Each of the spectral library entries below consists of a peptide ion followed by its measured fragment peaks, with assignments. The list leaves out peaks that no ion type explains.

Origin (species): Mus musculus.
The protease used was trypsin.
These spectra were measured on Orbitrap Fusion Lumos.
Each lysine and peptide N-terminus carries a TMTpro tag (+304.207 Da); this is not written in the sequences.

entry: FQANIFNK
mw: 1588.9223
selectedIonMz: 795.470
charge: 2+
mass_to_charge: [305.214,424.288,451.319,452.282,565.363,580.339,651.378,695.407,712.431,765.420,825.515,850.515,878.506,939.560,1010.589,1025.570,1138.652,1139.621]
intensity: [73.1,36.9,76.9,82.8,51.6,71.0,34.0,18.6,71.9,100.0,27.0,22.6,56.4,28.0,20.9,37.3,18.6,18.1]
label: ["intact tag","a1+","y1+","b1+","y2+","b2+","b3+","y3-NH3+","y3+","b4+","y4+","a5+","b5+","y5+","y6+","b6+","y7+","b7+"]
Conf.: confident

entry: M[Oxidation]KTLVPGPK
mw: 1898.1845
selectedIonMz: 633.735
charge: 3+
mass_to_charge: [274.689,305.214,351.729,451.320,493.305,548.372,605.394,702.447,1034.685,1098.683,1133.756,1197.757]
intensity: [5.5,22.2,5.8,26.1,6.8,36.9,20.5,100.0,31.1,15.6,38.4,10.2]
label: ["y2++","intact tag","y4++","y1+","b3++","y2+","y3+","y4+","b4-CH4SO+","b4+","b5-CH4SO+","b5+"]
Conf.: confident

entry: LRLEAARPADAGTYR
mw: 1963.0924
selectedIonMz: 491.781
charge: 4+
mass_to_charge: [112.087,136.075,158.092,175.119,284.124,305.214,321.156,418.298,496.252,509.302,557.373,567.288,682.315,813.958,850.406,887.567,1097.675,1148.582,1277.620,1390.708,1397.817,1529.781]
intensity: [16.6,64.4,19.6,100.0,14.4,31.8,24.5,20.6,21.4,12.1,17.4,63.5,23.2,12.4,36.2,14.7,33.2,23.2,10.3,19.5,26.7,12.9]
label: ["imm. R-NH3","imm. Y","y1-NH3+","y1+","PAD internal","intact tag","y2-NH3+","b1+","y4+","b12+++","b2-NH3+","y5+","y6+","b13++","y8+","b5+","b7-NH3+","y11+","y12+","y13+","b10+","y14-NH3+"]
Conf.: confident

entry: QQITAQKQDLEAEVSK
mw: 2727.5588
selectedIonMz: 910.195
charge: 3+
mass_to_charge: [305.214,433.273,451.320,538.353,543.321,561.332,637.421,674.417,766.463,775.463,837.500,846.500,882.019,904.525,946.543,966.547,974.557,982.057,1028.081,1079.628,1096.116,1194.648,1649.946,1755.010,2092.156]
intensity: [77.9,69.0,100.0,66.0,11.2,61.0,51.2,42.6,17.6,35.2,46.7,31.2,31.6,21.4,16.4,32.1,29.6,16.1,16.6,44.7,14.0,20.6,72.4,20.2,26.8]
label: ["intact tag","b1+","y1+","y2+","b2-H2O+","b2+","y3+","b3+","y4+","b4+","y5+","b5+","b10++","precursor-NH3+++","b11++","y6+","b6+","b12++","y13++","y7+","b14++","y8+","b9+","y10+","b13+"]
Conf.: confident